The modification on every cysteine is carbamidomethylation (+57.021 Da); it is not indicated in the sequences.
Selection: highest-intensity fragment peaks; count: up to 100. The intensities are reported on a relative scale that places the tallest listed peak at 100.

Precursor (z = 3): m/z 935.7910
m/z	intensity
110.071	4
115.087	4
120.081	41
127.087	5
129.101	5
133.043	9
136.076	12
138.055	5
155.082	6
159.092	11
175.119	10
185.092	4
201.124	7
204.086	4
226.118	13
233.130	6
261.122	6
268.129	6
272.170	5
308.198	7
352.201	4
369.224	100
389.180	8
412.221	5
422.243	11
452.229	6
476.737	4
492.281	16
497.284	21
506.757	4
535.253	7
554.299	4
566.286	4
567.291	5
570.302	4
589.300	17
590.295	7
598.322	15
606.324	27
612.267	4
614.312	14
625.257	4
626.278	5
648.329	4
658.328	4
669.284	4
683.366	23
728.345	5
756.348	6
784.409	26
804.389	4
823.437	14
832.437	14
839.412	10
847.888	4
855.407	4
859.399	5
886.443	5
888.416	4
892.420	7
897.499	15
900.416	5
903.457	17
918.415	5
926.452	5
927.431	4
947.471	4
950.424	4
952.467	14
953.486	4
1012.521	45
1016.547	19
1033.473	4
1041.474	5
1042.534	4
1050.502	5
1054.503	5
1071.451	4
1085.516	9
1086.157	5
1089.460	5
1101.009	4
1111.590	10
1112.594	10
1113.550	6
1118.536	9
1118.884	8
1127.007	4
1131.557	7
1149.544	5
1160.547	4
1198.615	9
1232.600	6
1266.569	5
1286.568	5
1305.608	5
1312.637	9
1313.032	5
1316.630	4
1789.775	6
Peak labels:
175.119	y1 +R
272.170	y2 +P
369.224	y3 +P
497.284	y4 +Q
683.366	y5 +W
784.409	y6 +T
897.499	y7 +L
1012.521	y8 +D
506.757	y8++
1111.590	y9 +V
1198.615	y10 +S
185.092	b2 +PS
492.281	b5 +PPI
606.324	b6 +N
903.457	b9 +PEA
1016.547	b10 +I
1131.557	b11 +D
1232.600	b12 +T
352.201	y3-NH3
648.329	y11-NH3++
728.345	y12-NH3++
589.300	b6-NH3
1113.550	b11-H2O
1316.630	b13-NH3
226.118	QP internal
308.198	PPI internal
422.243	PPIN internal
133.043	Imm-C(cam)
159.092	Imm-W
1112.594	y9 isotope
Possible identities:
* PSPPINPEAIDTTCNSVDLTWQPPR [firm, 99%]
Modified residues: only the fixed ones; Elemental formula: C122H189N33O41S; Calculated monoisotopic mass: 2804.3439 Da; Precursor error: +2.6 ppm; Intensity explained: 51%; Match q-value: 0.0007; Precursor neutral mass: 2804.351 Da

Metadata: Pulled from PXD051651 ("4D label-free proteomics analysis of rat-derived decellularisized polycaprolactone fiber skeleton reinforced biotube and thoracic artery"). Organism(s): Rattus norvegicus. Recorded for this sample: material: decellularized polycaprolactone fiber reinforced biotube. Proteolytic enzyme: trypsin. Instrument = Orbitrap Fusion; fragmentation = HCD.